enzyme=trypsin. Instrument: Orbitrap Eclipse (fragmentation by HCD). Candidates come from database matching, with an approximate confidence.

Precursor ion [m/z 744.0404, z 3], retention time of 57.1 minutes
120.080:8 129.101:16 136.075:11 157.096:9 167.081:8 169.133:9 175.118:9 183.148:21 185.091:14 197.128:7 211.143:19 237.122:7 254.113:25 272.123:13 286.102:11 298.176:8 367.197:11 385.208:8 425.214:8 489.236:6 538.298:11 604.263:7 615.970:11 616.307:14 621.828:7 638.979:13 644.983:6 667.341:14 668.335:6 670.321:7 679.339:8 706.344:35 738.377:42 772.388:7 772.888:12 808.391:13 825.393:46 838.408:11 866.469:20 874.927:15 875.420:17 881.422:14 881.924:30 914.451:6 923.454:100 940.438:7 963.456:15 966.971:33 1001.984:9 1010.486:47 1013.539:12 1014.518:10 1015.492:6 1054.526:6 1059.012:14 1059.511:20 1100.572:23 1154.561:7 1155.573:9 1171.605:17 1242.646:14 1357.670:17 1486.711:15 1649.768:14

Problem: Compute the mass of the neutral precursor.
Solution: 2229.099 Da, i.e. (m/z − 1.00728) × 3.

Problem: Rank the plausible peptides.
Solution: LPSSPVYEDAASFKAELSYR
ID confidence: 0.99
Close rivals: n/a

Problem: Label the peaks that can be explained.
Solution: immonium F = 120.08 | immonium Y = 136.08 | internal PS-CO = 157.10 | internal PS-H2O = 167.08 | internal PV-CO = 169.13 | y1 = 175.12 | a2 = 183.15 | internal PS = 185.09 | internal PV = 197.13 | b2 = 211.14 | internal PSS-H2O = 254.11 | internal PSS = 272.12 | b3 = 298.18 | b4-H2O = 367.20 | b4 = 385.21 | y3 = 425.21 | internal PVYE = 489.24 | y4 = 538.30 | internal PVYED = 604.26 | y11++ = 621.83 | y17+++ = 644.98 | y5 = 667.34 | y12++ = 679.34 | y19+++ = 706.34 | y6 = 738.38 | y14++ = 825.39 | y7 = 866.47 | y15++ = 874.93 | y16-H2O++ = 914.45 | y16++ = 923.45 | y17++ = 966.97 | y18++ = 1010.49 | y8 = 1013.54 | y19++ = 1059.01 | y19++ iso1 = 1059.51 | y9 = 1100.57 | y10 = 1171.61 | y11 = 1242.65 | y12 = 1357.67 | y13 = 1486.71 | y14 = 1649.77